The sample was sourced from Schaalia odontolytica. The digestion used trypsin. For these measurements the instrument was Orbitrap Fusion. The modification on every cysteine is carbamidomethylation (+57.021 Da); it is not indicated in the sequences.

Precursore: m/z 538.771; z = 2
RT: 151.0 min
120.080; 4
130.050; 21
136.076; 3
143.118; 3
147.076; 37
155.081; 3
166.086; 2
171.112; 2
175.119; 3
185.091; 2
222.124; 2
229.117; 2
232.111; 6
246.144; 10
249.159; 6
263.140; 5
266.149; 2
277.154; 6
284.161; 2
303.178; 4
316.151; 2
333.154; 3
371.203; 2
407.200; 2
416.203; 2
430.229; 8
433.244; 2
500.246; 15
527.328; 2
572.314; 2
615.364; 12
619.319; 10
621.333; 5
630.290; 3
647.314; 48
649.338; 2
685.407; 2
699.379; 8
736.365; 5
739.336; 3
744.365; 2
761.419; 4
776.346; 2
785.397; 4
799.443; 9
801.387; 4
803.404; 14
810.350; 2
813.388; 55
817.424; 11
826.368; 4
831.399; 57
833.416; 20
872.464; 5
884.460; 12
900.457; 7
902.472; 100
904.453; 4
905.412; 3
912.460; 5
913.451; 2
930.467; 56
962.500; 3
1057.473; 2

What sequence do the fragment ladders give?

From precursor m/z 538.771 and charge 2+, the neutral mass comes to 1075.527 Da.

y-ion series, C-terminus onward, starting at 19.018 (water plus a proton):
y1 147.076: +128.058 = Q
y2 246.144: +99.068 = V
y4 430.229: +184.085 = a gap that may be P + S (this step gives no order)
From the last y ion to the whole peptide (MH+): 646.31 = an unread stretch

Take a proton (1.007) as the start and read the b series from the N-terminus:
b 371.203: +370.196 = an unread stretch
b 500.246: +129.043 = E
b 647.314: +147.068 = F
b 744.365: +97.051 = P
b 831.399: +87.034 = S
b 930.467: +99.068 = V
From the last b ion to the whole peptide (MH+, less water): 128.06 = Q

Sequence with mass gaps: [370.196]EFPSVQ.

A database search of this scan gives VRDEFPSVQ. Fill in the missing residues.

370.196 Da is VRD, whose residues add up to 370.196.
The peptide's calculated mass is 1075.530 Da.

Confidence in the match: secure
Annotated peaks: y1 147.076 | y2 246.144 | y4 430.229 | b3 371.203 | b4 500.246 | b5 647.314 | b6 744.365 | b7 831.399 | b7^2+ 416.203 | b8 930.467 | y1-17 130.050 | y2-17 229.117 | y3-17 316.151 | b5-17 630.290 | b7-18 813.388 | b7-18^2+ 407.200 | b8-18 912.460 | a5 619.319 | a7 803.404 | a8 902.472 | int. PS 185.091 | int. PSV-18 266.149 | int. PSV 284.161 | imm. F 120.080